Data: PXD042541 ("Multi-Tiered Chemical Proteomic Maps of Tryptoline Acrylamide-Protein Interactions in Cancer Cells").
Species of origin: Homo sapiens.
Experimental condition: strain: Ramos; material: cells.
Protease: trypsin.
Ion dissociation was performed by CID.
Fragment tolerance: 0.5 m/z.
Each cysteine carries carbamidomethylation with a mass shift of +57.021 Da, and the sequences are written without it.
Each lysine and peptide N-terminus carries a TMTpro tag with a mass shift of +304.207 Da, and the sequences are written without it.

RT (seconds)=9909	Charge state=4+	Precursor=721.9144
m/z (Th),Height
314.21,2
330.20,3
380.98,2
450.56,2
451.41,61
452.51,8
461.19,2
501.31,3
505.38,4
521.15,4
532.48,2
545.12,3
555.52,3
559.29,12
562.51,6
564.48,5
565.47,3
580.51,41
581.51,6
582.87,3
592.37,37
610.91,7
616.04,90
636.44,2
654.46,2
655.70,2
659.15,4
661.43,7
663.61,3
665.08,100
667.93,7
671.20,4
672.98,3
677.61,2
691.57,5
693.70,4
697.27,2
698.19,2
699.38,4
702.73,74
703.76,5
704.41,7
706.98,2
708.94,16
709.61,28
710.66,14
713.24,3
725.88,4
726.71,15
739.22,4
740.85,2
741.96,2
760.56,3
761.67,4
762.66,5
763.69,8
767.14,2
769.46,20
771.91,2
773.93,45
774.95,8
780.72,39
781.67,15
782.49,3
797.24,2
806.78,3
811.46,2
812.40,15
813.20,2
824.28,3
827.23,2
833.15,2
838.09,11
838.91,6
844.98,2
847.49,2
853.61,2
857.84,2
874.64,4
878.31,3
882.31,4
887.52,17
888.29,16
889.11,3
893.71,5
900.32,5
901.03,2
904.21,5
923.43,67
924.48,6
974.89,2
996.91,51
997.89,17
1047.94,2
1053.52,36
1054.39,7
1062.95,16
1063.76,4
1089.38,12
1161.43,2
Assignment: HIPLDEPIDLLNVAFIAEEK
Reliability: 99%
Calculated mass: 2883.6243 Da; Bonds covered: 9 of 19; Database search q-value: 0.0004; Measured neutral mass: 2883.628 Da; Residues whose order the peaks leave open: H1-I2, P3-N12
Ions assigned: 451.41 y1; 580.51 y2; 709.61 y3; 780.72 y4; 893.71 y5; 555.52 b2; 838.09 b12^2; 887.52 b13^2; 923.43 b14^2; 996.91 b15^2; 1053.52 b16^2; 452.51 y1 13C; 581.51 y2 13C; 710.66 y3 13C; 781.67 y4 13C